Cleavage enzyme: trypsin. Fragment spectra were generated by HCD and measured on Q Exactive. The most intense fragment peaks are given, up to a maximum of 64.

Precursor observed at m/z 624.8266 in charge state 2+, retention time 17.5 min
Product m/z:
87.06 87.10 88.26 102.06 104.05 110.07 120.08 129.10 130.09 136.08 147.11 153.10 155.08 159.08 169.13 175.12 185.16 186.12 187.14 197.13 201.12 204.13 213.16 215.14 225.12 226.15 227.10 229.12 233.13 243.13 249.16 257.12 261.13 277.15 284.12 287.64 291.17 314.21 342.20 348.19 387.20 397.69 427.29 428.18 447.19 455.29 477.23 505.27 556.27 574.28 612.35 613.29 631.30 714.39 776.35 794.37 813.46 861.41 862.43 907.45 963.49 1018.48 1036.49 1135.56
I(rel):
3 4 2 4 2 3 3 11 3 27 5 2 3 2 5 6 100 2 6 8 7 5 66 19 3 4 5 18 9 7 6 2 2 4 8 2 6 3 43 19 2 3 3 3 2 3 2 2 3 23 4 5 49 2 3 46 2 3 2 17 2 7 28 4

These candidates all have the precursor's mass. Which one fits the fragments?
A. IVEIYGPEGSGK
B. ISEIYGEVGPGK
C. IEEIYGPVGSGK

A - IVEIYGPEGSGK. Count the b and y ions that match: 16 for A, 4 for B and 6 for C.

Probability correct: 0.99
Assignments: 147.11 (y1), 204.13 (y2), 291.17 (y3), 348.19 (y4), 477.23 (y5), 574.28 (y6), 287.64 (y6^2), 631.30 (y7), 794.37 (y8), 397.69 (y8^2), 907.45 (y9), 1036.49 (y10), 1135.56 (y11), 213.16 (b2), 342.20 (b3), 455.29 (b4), 129.10 (y1-H2O), 130.09 (y1-NH3), 186.12 (y2-H2O), 556.27 (y6-H2O), 613.29 (y7-H2O), 776.35 (y8-H2O), 1018.48 (y10-H2O), 185.16 (a2), 314.21 (a3), 427.29 (a4), 155.08 (int GP), 201.12 (int VE-CO), 215.14 (int EI-CO), 225.12 (int EI-H2O), 227.10 (int PE), 229.12 (int VE), 243.13 (int EI), 249.16 (int IY-CO), 277.15 (int IY), 284.12 (int GPE), 428.18 (int PEGSG), 447.19 (int YGPE), 505.27 (int VEIY), 102.06 (immonium E), 136.08 (immonium Y)